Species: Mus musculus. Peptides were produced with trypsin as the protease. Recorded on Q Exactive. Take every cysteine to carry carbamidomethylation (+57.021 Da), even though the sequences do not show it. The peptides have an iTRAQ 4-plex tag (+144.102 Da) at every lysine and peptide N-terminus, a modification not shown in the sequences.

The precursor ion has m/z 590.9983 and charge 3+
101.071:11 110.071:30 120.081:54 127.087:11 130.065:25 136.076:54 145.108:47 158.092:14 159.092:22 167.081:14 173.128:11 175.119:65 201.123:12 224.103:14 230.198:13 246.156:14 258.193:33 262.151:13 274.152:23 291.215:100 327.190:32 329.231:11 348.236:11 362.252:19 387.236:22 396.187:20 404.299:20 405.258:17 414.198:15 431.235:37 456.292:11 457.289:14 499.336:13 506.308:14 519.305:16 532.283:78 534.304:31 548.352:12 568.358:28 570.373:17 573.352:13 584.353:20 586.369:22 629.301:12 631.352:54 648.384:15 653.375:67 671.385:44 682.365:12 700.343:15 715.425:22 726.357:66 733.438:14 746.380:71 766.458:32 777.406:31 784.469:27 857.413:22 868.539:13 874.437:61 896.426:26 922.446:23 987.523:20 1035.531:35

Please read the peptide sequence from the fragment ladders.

The precursor is at m/z 590.9983, its charge is 3+, and its neutral mass is 1769.973 Da.

y-ion series, C-terminus onward, starting at 19.018 (water plus a proton):
y1 175.119: +156.101 = R
y2 246.156: +71.037 = A
y4 431.235: +185.079 = possibly A + N, or G + Q
y5 532.283: +101.048 = T
y6 631.352: +99.069 = V
y7 746.380: +115.028 = D
y8 874.437: +128.057 = Q
y9 987.523: +113.086 = L/I
The whole peptide (MH+) lies 783.46 above the last y ion, matching a gap of unknown composition

b fragments, read from the N-terminus, starting with one proton (1.007):
b1 258.193: +257.186 = L/I with the terminal +144.10
b3 456.292: +198.099 = possibly P + T
b4 584.353: +128.061 = Q
b5 671.385: +87.032 = S
b6 784.469: +113.084 = L/I

Putting the steps together: L[198.099 Da]QSLLQDVT[185.079 Da]AR. This is not a full sequence. L = Leu or Ile.

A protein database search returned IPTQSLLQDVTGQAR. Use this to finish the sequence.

198.099 = PT (calculated 198.100)
185.079 = GQ (calculated 185.080)
Total: 1769.976 Da calculated, 1769.973 Da from the precursor.

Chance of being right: 0.99
Peak identities:
- y1, 175.119
- y2, 246.156
- y4, 431.235
- y5, 532.283
- y6, 631.352
- y7, 746.380
- y8, 874.437
- y9, 987.523
- b1, 258.193
- b3, 456.292
- b4, 584.353
- b5, 671.385
- b6, 784.469
- y1-NH3, 158.092
- y8-NH3, 857.413
- b5-H2O, 653.375
- b6-H2O, 766.458
- a1, 230.198
- int(PTQS), 414.198
- imm Q, 101.071
- cleaved tag, 145.108